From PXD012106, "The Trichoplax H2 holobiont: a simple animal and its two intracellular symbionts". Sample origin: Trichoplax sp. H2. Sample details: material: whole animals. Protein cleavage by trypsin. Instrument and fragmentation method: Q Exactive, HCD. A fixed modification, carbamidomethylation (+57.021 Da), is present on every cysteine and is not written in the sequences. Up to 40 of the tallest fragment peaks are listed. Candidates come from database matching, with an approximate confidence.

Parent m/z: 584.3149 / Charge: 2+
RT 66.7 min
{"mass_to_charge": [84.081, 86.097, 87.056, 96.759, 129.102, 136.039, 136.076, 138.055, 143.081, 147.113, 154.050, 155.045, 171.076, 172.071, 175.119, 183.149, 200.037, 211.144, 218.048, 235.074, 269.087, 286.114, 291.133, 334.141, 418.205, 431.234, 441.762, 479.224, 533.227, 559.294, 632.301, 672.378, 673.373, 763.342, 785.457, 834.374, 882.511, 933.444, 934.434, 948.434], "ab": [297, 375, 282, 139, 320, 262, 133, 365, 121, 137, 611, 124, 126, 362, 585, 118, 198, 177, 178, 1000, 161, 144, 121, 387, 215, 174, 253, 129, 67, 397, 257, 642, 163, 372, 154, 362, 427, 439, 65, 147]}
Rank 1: GNNPLIQQQR (high, 99%)
Modifications: none
Elemental formula: C48H82N18O16
Calculated mass: 1166.6156 Da
Precursor mass error: -0.3 ppm
Explained intensity: 38%
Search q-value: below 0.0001
Order not shown by the fragments: G1-N2
Assigned peaks: 86.097 = imm. L/I, 87.056 = imm. N, 155.045 = b2-NH3+, 172.071 = b2+, 175.119 = y1+, 269.087 = b3-NH3+, 286.114 = b3+, 431.234 = y3+, 441.762 = y7++, 479.224 = b5-NH3+, 559.294 = y4+, 672.378 = y5+, 785.457 = y6+, 882.511 = y7+
Further peaks fit a co-eluting peptide: SM(+15.99)VAMVDQDR (2+, m/z 584.26): 235.074 = b2+, 334.141 = b3+, 418.205 = y3+, 533.227 = y4+, 632.301 = y5+, 763.342 = y6+, 834.374 = y7+, 933.444 = y8+